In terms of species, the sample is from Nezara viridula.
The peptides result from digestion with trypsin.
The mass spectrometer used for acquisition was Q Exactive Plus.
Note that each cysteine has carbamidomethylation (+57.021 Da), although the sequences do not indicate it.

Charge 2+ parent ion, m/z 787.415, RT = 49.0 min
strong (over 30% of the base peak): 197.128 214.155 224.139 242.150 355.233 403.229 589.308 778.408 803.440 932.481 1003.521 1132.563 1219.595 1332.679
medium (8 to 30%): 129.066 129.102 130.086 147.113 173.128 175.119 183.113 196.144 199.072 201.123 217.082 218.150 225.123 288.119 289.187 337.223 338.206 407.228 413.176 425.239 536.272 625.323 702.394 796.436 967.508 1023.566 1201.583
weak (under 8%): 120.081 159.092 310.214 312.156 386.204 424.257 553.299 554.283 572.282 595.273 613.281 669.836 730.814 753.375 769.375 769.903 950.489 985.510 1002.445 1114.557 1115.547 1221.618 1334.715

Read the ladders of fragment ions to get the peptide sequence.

In neutral form, the 2+ precursor at m/z 787.415 has a mass of 1572.815 Da.

The y ions, taken from the C-terminus, build up from water plus a proton (19.018):
y1 147.113: +128.095 = K
y2 218.150: +71.037 = A
y3 289.187: +71.037 = A
y4 403.229: +114.042 = N
y5 589.308: +186.079 = W
y6 702.394: +113.086 = L/I
y7 803.440: +101.046 = T
y8 932.481: +129.041 = E
y9 1003.521: +71.040 = A
y10 1132.563: +129.042 = E
y11 1219.595: +87.032 = S
y12 1332.679: +113.084 = L/I
Last y ion to whole peptide (MH+): 241.14 = a mass that would fit L/I + Q

b ions read from the N-terminal end; the starting point is a proton (1.007):
b2 242.150: +241.143 = a mass that would fit L/I + Q
b3 355.233: +113.083 = L/I
b(n) 985.510: +630.277 = a gap (residues unknown)

Partial sequence: [241.143 Da]LSEAETLWNAAK. Each L may be isoleucine.

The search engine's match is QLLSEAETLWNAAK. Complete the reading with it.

The gap of 241.143 is QL, calculated 241.143.
The peptide's calculated mass is 1572.815 Da.

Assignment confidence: firm, 99%
What each peak is: [(147.113, "y1"), (218.150, "y2"), (289.187, "y3"), (403.229, "y4"), (589.308, "y5"), (702.394, "y6"), (803.440, "y7"), (932.481, "y8"), (1003.521, "y9"), (1132.563, "y10"), (1219.595, "y11"), (1332.679, "y12"), (242.150, "b2"), (355.233, "b3"), (985.510, "b9"), (129.102, "y1-18"), (130.086, "y1-17"), (201.123, "y2-17"), (386.204, "y4-17"), (572.282, "y5-17"), (1114.557, "y10-18"), (1201.583, "y11-18"), (224.139, "b2-18"), (225.123, "b2-17"), (337.223, "b3-18"), (338.206, "b3-17"), (424.257, "b4-18"), (425.239, "b4-17"), (553.299, "b5-18"), (554.283, "b5-17"), (625.323, "b6-17"), (753.375, "b7-18"), (967.508, "b9-18"), (214.155, "a2"), (778.408, "parent-18^2+"), (199.072, "internal-SE-18"), (217.082, "internal-SE"), (288.119, "internal-SEA"), (159.092, "imm. W")]